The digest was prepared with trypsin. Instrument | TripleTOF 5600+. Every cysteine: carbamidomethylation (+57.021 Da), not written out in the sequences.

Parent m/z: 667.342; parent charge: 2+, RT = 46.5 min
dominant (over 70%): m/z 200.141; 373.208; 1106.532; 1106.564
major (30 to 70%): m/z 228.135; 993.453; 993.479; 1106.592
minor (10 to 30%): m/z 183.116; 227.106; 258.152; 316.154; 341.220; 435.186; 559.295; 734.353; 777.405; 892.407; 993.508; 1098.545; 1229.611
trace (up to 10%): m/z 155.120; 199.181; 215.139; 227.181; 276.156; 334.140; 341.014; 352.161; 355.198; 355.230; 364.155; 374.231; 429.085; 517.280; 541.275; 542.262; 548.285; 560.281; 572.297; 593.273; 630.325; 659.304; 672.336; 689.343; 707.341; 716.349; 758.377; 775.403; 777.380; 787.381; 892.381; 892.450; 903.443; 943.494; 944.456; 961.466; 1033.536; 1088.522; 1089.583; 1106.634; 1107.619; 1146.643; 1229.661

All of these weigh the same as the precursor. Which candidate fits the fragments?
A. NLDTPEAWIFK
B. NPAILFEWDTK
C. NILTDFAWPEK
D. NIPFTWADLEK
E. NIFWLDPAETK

C (NILTDFAWPEK). Matched fragment ions of the b and y series: 2 for A, 0 for B, 12 for C, 3 for D and 2 for E.

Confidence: 99%
Assigned peaks: 373.208 [y3], 200.141 [a2], 1106.564 [y9], 228.135 [b2], 993.479 [y8], 559.295 [y4], 341.220 [b3], 892.407 [y7], 777.405 [y6], 435.186 [int(TDFA)], 227.106 [int(PE)], 961.466 [b8], 630.325 [y5], 276.156 [y2], 541.275 [y4-H2O], 1088.522 [y9-H2O], 334.140 [int(DFA)], 758.377 [b7-NH3], 542.262 [y4-NH3], 355.198 [y3-H2O], 215.139 [int(LT)], 775.403 [b7], 944.456 [b8-NH3]